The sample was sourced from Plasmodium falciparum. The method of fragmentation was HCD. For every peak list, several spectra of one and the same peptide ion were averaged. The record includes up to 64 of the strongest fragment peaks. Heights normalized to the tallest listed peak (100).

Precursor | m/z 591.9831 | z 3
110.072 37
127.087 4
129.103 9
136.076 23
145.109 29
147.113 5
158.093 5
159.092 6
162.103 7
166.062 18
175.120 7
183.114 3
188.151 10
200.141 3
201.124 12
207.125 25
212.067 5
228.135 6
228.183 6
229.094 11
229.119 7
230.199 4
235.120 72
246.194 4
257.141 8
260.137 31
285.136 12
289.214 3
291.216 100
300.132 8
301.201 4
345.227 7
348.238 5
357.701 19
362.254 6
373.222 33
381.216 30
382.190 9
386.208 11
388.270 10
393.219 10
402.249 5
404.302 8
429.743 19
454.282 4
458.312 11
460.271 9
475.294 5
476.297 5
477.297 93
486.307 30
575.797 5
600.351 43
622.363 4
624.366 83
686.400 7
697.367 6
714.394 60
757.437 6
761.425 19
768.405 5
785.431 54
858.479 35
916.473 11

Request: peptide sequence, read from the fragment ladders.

A precursor at m/z 591.9831 with charge 3+ means a neutral mass of 1772.927 Da.

We read the y series from the C-terminus, starting from water plus a proton (19.018):
y1 291.216: +272.198 = K(+144.10)
y2 477.297: +186.081 = W
y3 624.366: +147.069 = F
y4 761.425: +137.059 = H
y5 858.479: +97.054 = P
From the final y ion to the full peptide (MH+): 915.46 = a gap, left open

b series, read from the N-terminus, beginning at a proton (1.007):
b1 260.137: +259.130 = D with the terminal +144.10
b2 373.222: +113.085 = L/I
b3 486.307: +113.085 = L/I
b4 600.351: +114.044 = N
b5 714.394: +114.043 = N
b6 785.431: +71.037 = A
b7 916.473: +131.042 = M

This spectrum was matched to [iTRAQ4plex]-DLLNNAMPHFWK[iTRAQ4plex], which has a computed mass of 1772.928 Da. The steps do not tell L from I, so the letters chosen there are not shown by the ladders.

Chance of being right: 99%
Matched peaks:
y1: 291.216
y2: 477.297
y3: 624.366
int(PH): 235.120
b5: 714.394
b6: 785.431
b4: 600.351
H immonium: 110.072
y5: 858.479
b2: 373.222
b1: 260.137
y4^2: 381.216
b3: 486.307
intact tag: 145.109
int(PH-CO): 207.125
y5^2: 429.743
y4: 761.425
int(HF): 285.136
b7: 916.473
a3: 458.312
int(NN): 229.094
int(PHF): 382.190
y2-NH3: 460.271
int(HF-CO): 257.141
int(NNA): 300.132
a5: 686.400
a2: 345.227
W immonium: 159.092
int(LN): 228.135
b5-NH3: 697.367
a6: 757.437
b6-NH3: 768.405
b9^2: 575.797
int(LN-CO): 200.141